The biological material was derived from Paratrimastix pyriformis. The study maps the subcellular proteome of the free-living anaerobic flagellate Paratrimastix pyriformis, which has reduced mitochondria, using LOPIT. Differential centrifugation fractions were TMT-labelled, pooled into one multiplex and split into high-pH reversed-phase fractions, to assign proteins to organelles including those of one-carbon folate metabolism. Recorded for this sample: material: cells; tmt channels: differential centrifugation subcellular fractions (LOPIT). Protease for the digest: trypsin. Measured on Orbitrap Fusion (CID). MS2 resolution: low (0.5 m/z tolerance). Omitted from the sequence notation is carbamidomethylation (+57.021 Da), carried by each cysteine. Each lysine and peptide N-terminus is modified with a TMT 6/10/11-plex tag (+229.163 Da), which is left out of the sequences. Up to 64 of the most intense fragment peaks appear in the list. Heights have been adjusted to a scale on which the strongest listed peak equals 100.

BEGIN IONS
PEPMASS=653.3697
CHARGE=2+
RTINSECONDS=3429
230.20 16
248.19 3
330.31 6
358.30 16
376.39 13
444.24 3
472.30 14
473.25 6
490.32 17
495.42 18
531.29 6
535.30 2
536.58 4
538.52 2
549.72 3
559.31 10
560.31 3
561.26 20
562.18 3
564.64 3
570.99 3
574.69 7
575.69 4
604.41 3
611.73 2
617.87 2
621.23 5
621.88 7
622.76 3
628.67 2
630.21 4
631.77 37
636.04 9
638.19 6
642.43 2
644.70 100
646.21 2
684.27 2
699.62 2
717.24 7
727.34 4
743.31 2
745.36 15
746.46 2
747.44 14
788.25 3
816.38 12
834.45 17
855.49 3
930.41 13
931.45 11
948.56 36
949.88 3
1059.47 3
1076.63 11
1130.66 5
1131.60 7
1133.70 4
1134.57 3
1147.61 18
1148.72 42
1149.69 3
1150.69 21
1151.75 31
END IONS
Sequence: QNSWANK, 0.99
Modifications: only the fixed ones
Intensity explained: 49%
Bond coverage: 6 of 6
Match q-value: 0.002
Protein's organism: Paratrimastix pyriformis
Measured neutral mass: 1304.725 Da
Peptide ends: one end was not made by the enzyme
Identified fragments:
a1 330.31
b1 or y1-18 358.30
y1 376.39
a2 444.24
b2 472.30
y2 490.32
a3 531.29
b3 559.31
b3 M+1 560.31
y3 561.26
y3 M+1 562.18
precursor-18(2+) 644.70
b4-18 727.34
b4 745.36
b4 M+1 746.46
y4 747.44
b5 816.38
y5 834.45
b6 930.41
y6 948.56